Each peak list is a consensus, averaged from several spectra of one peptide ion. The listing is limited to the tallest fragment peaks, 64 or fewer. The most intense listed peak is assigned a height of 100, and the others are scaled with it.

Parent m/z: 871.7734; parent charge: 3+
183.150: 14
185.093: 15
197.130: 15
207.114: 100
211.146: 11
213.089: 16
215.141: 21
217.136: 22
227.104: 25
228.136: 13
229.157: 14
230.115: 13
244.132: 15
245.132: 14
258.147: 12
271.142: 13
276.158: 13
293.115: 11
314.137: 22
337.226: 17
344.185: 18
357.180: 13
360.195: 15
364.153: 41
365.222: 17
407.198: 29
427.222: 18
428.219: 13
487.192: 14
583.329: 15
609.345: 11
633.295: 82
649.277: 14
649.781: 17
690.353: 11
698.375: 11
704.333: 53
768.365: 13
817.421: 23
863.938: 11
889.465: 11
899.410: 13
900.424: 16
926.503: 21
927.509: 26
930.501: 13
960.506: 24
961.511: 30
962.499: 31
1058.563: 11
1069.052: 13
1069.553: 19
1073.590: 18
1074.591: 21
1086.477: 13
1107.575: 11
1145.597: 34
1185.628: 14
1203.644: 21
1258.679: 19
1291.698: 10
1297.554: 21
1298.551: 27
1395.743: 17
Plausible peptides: {"AYELNVFSFFHLSQLIAPEMEK": "99%"}
Modified residues: none
Chemical formula: C123H181N27O34S
Calculated monoisotopic mass: 2612.2985 Da
Explained intensity: 43%
Cleavages seen: 13 of 21
Fragment matches: 207.114 is a(2), 258.147 is y(2)-H2O, 276.158 is y(2), 357.180 is int. ELN, 364.153 is b(3), 407.198 is y(3), 487.192 is int. PEME, 633.295 is y(5), 690.353 is b(6), 698.375 is y(12)^2+, 704.333 is y(6), 817.421 is y(7), 930.501 is y(8), 962.499 is y(16)^2+, 1058.563 is y(9), 1069.052 is y(18)^2+, 1069.553 is y(18)^2+ 13C, 1145.597 is y(10), 1258.679 is y(11), 1395.743 is y(12)

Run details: Sample origin: Escherichia coli. Fragmentation method: HCD.